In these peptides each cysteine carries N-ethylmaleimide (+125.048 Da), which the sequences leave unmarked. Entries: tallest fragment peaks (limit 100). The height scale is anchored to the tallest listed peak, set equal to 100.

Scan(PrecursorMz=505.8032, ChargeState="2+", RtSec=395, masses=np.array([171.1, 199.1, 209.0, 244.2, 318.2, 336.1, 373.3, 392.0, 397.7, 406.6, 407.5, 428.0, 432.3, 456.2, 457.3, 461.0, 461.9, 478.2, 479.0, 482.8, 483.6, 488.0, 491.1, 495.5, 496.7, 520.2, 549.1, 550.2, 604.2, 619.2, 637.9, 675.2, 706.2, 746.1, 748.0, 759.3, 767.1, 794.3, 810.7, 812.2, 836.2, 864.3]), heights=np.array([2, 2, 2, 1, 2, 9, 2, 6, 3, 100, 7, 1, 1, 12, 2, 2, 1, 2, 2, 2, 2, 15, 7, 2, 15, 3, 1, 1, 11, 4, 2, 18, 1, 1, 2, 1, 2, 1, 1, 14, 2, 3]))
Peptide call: VVHALVSASK
Confidence in the match: very high, 99%
Modifications: none | Calculated mass: 1009.5920 Da | Precursor mass error: -0.2 ppm | Share of listed intensity explained: 78% | Bond coverage: 8 of 9 | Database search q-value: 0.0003 | Precursor neutral mass: 1009.592 Da | Residues the ladder does not order: A8-S9
Assigned peaks: a2 = 171.1, b2 = 199.1, b3-H2O = 318.2, b3 = 336.1, y4 = 392.0, y8-H2O²⁺ = 397.7, y8²⁺ = 406.6, y9²⁺ = 456.2, y5 = 491.1, p-H2O²⁺ = 496.7, b5 = 520.2, y6 = 604.2, b6 = 619.2, y7 = 675.2, b7 = 706.2, y8 = 812.2, b9 = 864.3

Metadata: The proteins were cleaved with trypsin. For these measurements the instrument was Orbitrap Fusion Lumos and fragmentation was done by CID. Fragment tolerance: 0.5 m/z.